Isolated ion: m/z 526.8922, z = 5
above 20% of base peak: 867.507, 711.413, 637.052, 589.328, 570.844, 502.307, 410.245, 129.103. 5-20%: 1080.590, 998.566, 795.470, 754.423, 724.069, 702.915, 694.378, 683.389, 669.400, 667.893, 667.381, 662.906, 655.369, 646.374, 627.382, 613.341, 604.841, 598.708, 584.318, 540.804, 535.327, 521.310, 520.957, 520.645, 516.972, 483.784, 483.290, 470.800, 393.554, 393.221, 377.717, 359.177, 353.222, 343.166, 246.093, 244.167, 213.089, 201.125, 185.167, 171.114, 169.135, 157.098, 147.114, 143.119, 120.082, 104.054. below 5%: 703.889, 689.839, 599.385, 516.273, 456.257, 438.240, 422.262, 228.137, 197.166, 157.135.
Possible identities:
#1 IRGEQVALMNLDIPDGLMNKFKK	0.99
Intensity explained: 41%; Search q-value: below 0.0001; Taxon: Acididesulfobacillus acetoxydans; Neutral mass: 2629.425 Da
Peak annotations: y1-H2O at 129.10; y10++ at 589.33; b8 at 867.51; b7 at 754.42; y10+++ isotope at 393.55; b5 at 584.32; b6 at 683.39; y10+++ at 393.22; b11-NH3++ at 604.84; F immonium at 120.08; y1 at 147.11; M immonium at 104.05; b11++ at 613.34; y9 at 1080.59; y9++ at 540.80; y12-H2O++ at 694.38; internal NLD at 343.17; y6 at 795.47; internal LMN at 359.18; y8++ at 483.29; b9 at 998.57; b7++ at 377.72; b4 at 456.26; b4-H2O at 438.24

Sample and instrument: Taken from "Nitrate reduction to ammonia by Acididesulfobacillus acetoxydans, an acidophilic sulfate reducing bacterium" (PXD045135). This sample is of Acididesulfobacillus acetoxydans origin. Conditions of this sample: strain: DSM 29876; material: cells; medium: anoxic basal medium with glycerol and yeast extract; time: mid-exponential phase; treatment: sulfate as electron acceptor (20 mM sulfate). Peptides were generated by digestion with trypsin. Precursors were fragmented using HCD; instrument: Orbitrap Exploris 480.